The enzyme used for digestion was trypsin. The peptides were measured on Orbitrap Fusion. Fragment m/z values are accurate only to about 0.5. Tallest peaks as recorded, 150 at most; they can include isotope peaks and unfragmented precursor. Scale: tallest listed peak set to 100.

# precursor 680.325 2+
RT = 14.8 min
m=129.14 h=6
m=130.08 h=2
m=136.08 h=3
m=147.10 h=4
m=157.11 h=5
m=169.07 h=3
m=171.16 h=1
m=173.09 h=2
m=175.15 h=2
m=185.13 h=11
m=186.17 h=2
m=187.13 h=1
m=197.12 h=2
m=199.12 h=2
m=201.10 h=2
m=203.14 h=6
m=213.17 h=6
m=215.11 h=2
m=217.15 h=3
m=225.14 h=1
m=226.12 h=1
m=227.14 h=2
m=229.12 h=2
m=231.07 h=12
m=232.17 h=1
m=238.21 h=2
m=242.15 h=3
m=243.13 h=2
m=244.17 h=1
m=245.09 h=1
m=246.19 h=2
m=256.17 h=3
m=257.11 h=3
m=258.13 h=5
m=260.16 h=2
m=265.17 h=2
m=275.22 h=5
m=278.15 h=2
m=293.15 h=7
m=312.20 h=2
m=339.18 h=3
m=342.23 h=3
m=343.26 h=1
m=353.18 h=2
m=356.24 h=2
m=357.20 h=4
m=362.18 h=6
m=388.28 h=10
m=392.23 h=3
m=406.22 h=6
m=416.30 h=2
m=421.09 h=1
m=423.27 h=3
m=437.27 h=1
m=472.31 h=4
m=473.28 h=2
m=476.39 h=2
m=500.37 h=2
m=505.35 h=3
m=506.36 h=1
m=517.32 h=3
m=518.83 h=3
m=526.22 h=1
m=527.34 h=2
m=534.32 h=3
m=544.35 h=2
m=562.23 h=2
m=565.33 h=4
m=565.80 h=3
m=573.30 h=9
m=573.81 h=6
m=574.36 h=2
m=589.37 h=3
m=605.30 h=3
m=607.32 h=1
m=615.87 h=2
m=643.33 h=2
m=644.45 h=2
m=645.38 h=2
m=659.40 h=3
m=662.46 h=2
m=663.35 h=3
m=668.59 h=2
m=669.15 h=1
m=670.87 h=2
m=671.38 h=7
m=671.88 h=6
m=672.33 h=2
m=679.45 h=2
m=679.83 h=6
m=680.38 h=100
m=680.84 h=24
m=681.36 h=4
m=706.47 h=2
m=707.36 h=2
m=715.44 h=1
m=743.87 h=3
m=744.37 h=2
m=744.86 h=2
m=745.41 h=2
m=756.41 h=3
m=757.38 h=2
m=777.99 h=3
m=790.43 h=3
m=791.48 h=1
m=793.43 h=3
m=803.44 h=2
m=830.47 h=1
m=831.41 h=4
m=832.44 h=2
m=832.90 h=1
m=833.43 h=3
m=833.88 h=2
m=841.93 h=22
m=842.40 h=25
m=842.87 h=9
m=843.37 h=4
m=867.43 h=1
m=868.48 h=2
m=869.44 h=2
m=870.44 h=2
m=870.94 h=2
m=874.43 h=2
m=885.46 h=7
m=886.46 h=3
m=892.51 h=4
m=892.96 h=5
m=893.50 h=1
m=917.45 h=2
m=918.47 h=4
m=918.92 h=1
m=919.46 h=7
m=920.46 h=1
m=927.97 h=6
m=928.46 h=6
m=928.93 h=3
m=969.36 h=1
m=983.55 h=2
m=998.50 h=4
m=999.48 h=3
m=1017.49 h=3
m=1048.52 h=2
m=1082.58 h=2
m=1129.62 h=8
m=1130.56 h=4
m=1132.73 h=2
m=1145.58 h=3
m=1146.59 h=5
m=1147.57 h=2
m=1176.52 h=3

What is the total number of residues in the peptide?
11 residues.

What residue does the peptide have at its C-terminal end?
K (lysine).

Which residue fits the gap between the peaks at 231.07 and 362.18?
Subtraction gives 131.11, which matches the residue mass of methionine (M) (131.04).

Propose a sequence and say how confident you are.
TEMIENHLNMK
Est. probability: 99%

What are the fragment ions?
y1 (147.10) | y2 (278.15) | y3 (392.23) | y4 (505.35) | y6 (756.41) | y7 (885.46) | y8 (998.50) | y9 (1129.62) | b2 (231.07) | b3 (362.18) | b9 (1082.58) | y1-H2O (129.14) | y2-H2O (260.16) | y7-H2O (867.43) | y7-NH3 (868.48) | b2-H2O (213.17) | a2 (203.14) | precursor-H2O^2 (671.38) | y7 M+1 (886.46) | y8 M+1 (999.48) | y9 M+1 (1130.56)

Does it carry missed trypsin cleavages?
No missed cleavages.

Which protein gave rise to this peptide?
Nucleotidyl transferase (Nmar_0843, A9A5M8), residues 57 to 67.